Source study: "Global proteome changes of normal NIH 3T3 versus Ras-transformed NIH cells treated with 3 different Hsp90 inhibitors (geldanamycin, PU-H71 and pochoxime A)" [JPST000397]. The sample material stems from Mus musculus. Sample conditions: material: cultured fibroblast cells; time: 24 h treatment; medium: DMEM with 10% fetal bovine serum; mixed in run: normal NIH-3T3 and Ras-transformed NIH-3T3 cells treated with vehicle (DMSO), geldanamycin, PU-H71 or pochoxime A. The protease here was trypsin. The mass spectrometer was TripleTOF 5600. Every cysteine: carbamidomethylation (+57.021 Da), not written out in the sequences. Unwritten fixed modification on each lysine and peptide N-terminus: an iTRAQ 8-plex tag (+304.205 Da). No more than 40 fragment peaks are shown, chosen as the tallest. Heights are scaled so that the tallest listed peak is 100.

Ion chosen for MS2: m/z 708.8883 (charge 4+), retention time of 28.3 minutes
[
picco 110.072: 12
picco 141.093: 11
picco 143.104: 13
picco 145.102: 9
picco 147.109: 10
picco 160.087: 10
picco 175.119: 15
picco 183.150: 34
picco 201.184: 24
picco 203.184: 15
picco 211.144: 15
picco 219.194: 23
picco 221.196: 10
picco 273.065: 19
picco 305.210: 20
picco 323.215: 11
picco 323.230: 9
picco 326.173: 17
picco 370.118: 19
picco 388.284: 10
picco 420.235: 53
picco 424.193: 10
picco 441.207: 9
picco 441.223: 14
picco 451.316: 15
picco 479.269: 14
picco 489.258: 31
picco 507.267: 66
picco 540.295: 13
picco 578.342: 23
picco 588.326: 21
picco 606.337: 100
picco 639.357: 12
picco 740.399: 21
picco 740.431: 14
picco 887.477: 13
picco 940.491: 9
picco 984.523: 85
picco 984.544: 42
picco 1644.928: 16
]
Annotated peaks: y1 +R 175.12, y3 +HE 441.22, y4 +V 540.30, y5 +V 639.36, y6 +T 740.40, y7 +F 887.48, y8 +P 984.52, b1 +D 420.24, b2 +S 507.27, b3 +V 606.34, y3-NH3 424.19, b2-H2O 489.26, b3-H2O 588.33, a2 479.27, a3 578.34, int(PL-CO) 183.15, int(PL) 211.14, int(PLD) 326.17, imm H 110.07, tag ion 305.21
What it could be:
* DSVPLDDQEKLPFTVVHER (secure, 99%)
Mods: only the fixed ones
Elemental formula: C112[13C]14H202N32[15N]2O39
Theoretical neutral mass: 2831.5279 Da
From protein: GPI-anchor transamidase component PIGS (Pigs, Q6PD26)
Measured neutral mass: 2831.524 Da
Order not fixed by the main ion series: P4-L11, H17-E18